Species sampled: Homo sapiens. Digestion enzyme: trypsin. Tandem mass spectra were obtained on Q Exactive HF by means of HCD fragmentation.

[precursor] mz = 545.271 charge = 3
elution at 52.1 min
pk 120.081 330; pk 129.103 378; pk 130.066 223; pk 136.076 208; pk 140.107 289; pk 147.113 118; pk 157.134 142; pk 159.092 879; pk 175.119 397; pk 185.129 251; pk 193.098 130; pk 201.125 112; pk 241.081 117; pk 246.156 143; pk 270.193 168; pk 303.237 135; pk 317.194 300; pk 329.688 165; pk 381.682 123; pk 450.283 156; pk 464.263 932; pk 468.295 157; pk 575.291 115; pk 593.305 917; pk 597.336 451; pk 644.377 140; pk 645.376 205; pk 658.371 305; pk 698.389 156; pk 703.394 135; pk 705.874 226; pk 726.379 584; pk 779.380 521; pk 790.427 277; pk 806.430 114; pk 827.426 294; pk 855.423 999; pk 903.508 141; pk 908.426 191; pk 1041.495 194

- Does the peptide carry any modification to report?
  No modification to report.

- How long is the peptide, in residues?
  Residues: 13.

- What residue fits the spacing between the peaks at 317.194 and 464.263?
  The interval measures 147.069 and matches phenylalanine (F), residue mass 147.068.

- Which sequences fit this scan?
  RLPTEEEWEFAAR
Match probability: 99%

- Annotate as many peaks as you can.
  175.119 y1, 246.156 y2, 317.194 y3, 464.263 y4, 593.305 y5, 779.380 y6, 908.426 y7, 270.193 b2, 468.295 b4, 597.336 b5, 726.379 b6, 855.423 b7, 1041.495 b8, 575.291 y5-H2O, 381.682 y6-NH3(2+), 450.283 b4-H2O, 698.389 a6, 827.426 a7, 120.081 Imm-F, 159.092 Imm-W

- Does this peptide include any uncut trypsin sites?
  The chain stayed uncut after R1, which makes 1.

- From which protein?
  Inactive C-alpha-formylglycine-generating enzyme 2 (SUMF2, Q8NBJ7), residues 162 to 174.

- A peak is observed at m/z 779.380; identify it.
  The ion observed at m/z 779.380 is y6. It represents the last 6 residues (WEFAAR), charge 1+.